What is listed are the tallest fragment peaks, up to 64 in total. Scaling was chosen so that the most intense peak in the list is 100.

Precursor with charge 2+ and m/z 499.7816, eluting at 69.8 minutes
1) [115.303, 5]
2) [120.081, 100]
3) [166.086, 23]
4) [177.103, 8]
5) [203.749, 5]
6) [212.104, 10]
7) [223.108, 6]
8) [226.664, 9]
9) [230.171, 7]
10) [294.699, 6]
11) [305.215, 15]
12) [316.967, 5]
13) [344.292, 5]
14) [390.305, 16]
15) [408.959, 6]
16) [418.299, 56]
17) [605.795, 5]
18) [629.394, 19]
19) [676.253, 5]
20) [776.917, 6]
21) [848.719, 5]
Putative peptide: (+304.21)-LGFPGGF (90%)
Bond coverage: 3 of 6
Measured neutral mass: 997.549 Da
Order not fixed by the main ion series: G2-G5
Annotated peaks:
- 166.086: y1+
- 223.108: y2+
- 418.299: b1+
- 390.305: a1+
- 212.104: PGG internal
- 120.081: imm. F
- 305.215: tag ion

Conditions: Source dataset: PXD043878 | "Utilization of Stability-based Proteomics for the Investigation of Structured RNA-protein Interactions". The sample is from Homo sapiens. Experimental condition: strain: LNCaP; material: nuclear lysate. Enzyme: trypsin. Acquisition details: instrument Orbitrap Exploris 480, fragmentation HCD.